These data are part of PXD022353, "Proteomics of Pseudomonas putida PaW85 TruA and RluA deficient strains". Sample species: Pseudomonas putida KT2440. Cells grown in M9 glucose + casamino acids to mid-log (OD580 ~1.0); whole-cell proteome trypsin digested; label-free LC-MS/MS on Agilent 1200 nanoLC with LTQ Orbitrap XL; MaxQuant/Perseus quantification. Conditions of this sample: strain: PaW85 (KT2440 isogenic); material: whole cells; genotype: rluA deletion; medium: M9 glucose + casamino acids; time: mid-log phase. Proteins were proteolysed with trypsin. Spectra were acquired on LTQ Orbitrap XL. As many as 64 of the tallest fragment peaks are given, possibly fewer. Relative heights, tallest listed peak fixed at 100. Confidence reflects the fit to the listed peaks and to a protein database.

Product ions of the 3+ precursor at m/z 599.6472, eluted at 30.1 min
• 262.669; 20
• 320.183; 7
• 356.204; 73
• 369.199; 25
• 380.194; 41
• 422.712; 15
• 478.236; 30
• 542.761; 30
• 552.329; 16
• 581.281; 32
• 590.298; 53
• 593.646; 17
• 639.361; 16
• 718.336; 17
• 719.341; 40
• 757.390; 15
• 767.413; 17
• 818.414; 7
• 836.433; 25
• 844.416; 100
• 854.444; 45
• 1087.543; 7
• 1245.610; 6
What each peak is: 844.42 (y7); 356.20 (b3); 854.44 (b9); 836.43 (b9-H2O); 767.41 (b8); 593.65 (prec-H2O^3); 639.36 (b6); 552.33 (b5); 757.39 (y6); 422.71 (y7^2); 320.18 (b6^2); 1087.54 (y10); 1245.61 (y12)
Shortlist:
- RAQPVSAGSVSSEHEKK, probability 99%
PTMs: none; Calculated mass: 1795.9177 Da; Precursor mass error: +1.2 ppm; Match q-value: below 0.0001